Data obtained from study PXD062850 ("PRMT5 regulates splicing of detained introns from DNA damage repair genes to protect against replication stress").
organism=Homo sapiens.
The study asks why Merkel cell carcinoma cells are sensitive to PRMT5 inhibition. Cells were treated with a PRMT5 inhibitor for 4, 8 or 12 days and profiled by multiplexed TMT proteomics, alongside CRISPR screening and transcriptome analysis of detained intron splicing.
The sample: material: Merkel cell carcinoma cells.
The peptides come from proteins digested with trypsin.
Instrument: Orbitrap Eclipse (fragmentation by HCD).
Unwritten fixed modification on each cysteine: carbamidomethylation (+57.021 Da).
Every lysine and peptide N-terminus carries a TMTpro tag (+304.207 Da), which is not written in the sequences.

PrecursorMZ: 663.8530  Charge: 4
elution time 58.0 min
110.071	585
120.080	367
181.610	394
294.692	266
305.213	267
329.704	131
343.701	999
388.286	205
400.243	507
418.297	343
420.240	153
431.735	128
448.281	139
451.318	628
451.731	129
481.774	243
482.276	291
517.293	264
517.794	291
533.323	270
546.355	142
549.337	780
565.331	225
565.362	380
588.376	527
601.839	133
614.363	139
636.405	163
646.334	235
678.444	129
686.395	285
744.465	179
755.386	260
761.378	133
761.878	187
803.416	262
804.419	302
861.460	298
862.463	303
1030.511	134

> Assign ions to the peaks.
343.701 (b3^2), 549.337 (b2), 451.318 (y1), 110.071 (immonium H), 588.376 (y2), 400.243 (b4^2), 418.297 (b1), 482.276 (b5^2 13C), 517.794 (b6^2 13C), 686.395 (b3), 305.213 (intact tag), 294.692 (y2^2), 517.293 (b6^2), 481.774 (b5^2), 744.465 (y4)

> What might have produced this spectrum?
LMHLYAVCVDCLEGVHK - 99%

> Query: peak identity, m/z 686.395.
The peak at m/z 686.395 is assigned to b3, which represents the first 3 residues (LMH), charge 1+.

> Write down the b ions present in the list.
b1, b2, b3, b4, b5 and b6.